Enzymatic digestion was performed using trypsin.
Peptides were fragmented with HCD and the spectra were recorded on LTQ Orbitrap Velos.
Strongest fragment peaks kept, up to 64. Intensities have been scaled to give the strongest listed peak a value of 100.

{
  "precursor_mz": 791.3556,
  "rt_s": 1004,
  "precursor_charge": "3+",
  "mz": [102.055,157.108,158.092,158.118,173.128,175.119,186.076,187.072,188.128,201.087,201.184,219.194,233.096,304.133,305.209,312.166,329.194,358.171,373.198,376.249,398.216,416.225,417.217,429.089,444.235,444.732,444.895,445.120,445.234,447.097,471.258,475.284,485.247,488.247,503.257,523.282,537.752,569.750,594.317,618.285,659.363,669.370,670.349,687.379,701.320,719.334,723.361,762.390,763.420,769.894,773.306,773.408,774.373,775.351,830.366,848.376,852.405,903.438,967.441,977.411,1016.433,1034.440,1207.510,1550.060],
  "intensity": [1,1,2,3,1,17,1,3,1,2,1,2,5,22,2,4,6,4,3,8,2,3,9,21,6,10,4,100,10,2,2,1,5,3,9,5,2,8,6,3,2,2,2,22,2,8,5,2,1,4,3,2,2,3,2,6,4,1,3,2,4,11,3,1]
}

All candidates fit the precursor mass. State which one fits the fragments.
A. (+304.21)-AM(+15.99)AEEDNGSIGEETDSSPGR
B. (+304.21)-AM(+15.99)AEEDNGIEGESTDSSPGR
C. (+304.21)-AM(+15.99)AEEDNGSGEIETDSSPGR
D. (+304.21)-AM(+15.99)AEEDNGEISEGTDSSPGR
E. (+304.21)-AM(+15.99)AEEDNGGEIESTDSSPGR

Final answer: A, (+304.21)-AM(+15.99)AEEDNGSIGEETDSSPGR.

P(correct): 99%
Peak labels: [(175.119, "y_1"), (1034.440, "y_10"), (503.257, "y_5"), (719.334, "y_7"), (376.249, "b_1"), (848.376, "y_8"), (329.194, "y_3"), (594.317, "b_3"), (485.247, "y_5-H2O"), (523.282, "b_2"), (723.361, "b_4"), (852.405, "b_5"), (1016.433, "y_10-H2O"), (312.166, "y_3-NH3"), (618.285, "y_6"), (1207.510, "b_9-H2O"), (967.441, "b_6"), (416.225, "y_4"), (659.363, "b_4-CH4SO"), (305.209, "cleaved tag"), (830.366, "y_8-H2O"), (977.411, "y_9"), (701.320, "y_7-H2O"), (398.216, "y_4-H2O"), (158.092, "y_1-NH3"), (102.055, "imm E"), (903.438, "b_6-CH4SO"), (157.108, "y_1-H2O")]